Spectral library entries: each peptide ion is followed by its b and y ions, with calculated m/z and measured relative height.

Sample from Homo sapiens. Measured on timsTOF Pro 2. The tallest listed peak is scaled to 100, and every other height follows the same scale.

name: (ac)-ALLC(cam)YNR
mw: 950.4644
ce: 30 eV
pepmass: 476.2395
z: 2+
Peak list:
227.139; 23.02 [b2]
289.162; 4.57 [y2]
340.223; 18.27 [b3]
452.225; 62.40 [y3]
612.256; 100.00 [y4]
725.340; 38.31 [y5]
838.424; 12.30 [y6]

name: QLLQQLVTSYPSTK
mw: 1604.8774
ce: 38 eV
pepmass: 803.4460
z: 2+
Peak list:
242.150; 37.92 [b2]
335.193; 25.98 [y3]
355.234; 34.28 [b3]
432.245; 100.00 [y4]
483.293; 18.18 [b4]
595.309; 60.01 [y5]
611.351; 24.94 [b5]
682.341; 51.95 [y6]
724.435; 33.76 [b6]
783.388; 88.57 [y7]
823.504; 18.18 [b7]
882.457; 31.96 [y8]
995.541; 23.63 [y9]
1123.599; 25.71 [y10]
1251.658; 9.87 [y11]
1364.742; 15.32 [y12]

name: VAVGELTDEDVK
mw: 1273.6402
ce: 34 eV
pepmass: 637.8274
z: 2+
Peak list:
246.181; 56.30 [y2]
270.181; 18.68 [b3]
327.203; 44.24 [b4]
456.245; 36.82 [b5]
569.329; 34.62 [b6]
605.278; 35.16 [y5]
670.377; 35.45 [b7]
706.325; 84.08 [y6]
819.409; 52.20 [y7]
948.452; 39.01 [y8]
1005.474; 100.00 [y9]
1104.542; 30.49 [y10]
1128.542; 15.11 [b11]
1175.579; 13.18 [y11]

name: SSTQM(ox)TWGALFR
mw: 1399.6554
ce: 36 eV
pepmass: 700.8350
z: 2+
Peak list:
322.187; 56.25 [y2]
404.178; 51.81 [b4]
435.271; 49.56 [y3]
506.309; 100.00 [y4]
551.213; 45.09 [b5]
563.330; 69.63 [y5]
652.261; 72.75 [b6]
749.409; 18.30 [y6]
838.340; 35.28 [b7]
850.457; 57.57 [y7]
895.361; 57.57 [b8]
966.399; 36.60 [b9]
997.492; 37.50 [y8]

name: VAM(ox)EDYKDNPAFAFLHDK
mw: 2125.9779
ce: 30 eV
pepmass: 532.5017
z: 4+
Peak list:
318.148; 50.00 [b3]
330.179; 100.00 [y5^2]
399.199; 67.43 [y3]
447.191; 43.58 [b4]
512.283; 73.88 [y4]
523.277; 51.86 [y9^2]
562.218; 39.92 [b5]
590.253; 64.21 [b10^2]
659.351; 58.69 [y5]
730.388; 40.82 [y6]
877.457; 89.01 [y7]
905.426; 51.37 [y15^2]
1045.547; 19.73 [y9]
1082.446; 32.10 [b9]